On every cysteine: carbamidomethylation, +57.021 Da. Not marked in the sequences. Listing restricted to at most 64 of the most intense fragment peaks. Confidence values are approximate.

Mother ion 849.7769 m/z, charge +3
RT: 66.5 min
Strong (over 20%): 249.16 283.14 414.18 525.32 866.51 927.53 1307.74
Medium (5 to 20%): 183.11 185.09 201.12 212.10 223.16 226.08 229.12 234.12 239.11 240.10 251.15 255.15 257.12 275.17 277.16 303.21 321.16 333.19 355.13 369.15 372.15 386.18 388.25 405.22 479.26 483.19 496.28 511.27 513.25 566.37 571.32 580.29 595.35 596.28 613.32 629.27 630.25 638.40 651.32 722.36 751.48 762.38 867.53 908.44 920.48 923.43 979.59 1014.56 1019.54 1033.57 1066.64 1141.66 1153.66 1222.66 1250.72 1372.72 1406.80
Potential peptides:
* (+26)-AGQMVTVWAAGAGVAHSPPSTLVWK: long shot, 35%
Measured neutral mass: 2546.309 Da
Peak annotations: b3 at 283.14, y8 at 927.53, b4 at 414.18, y2 at 333.19, a3 at 255.15, b6-18 at 596.28, int AGAG at 257.12, int PPSTLV at 595.35, y9 at 1014.56, int PPSTL at 496.28, int WAAG at 386.18, b5 at 513.25, y11 at 1222.66

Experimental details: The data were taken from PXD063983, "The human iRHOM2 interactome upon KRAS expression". In terms of species, the sample is from Homo sapiens. Sample details: material: cells (anti-HA immunoprecipitate); genotype: HA-iRhom2 wild type; treatment: GFP control; medium: DMEM high glucose with 10% FBS; extract: anti-HA pull-down, on-bead tryptic digest. Enzyme: trypsin. The measurements used Q Exactive as the mass spectrometer and HCD for fragmentation.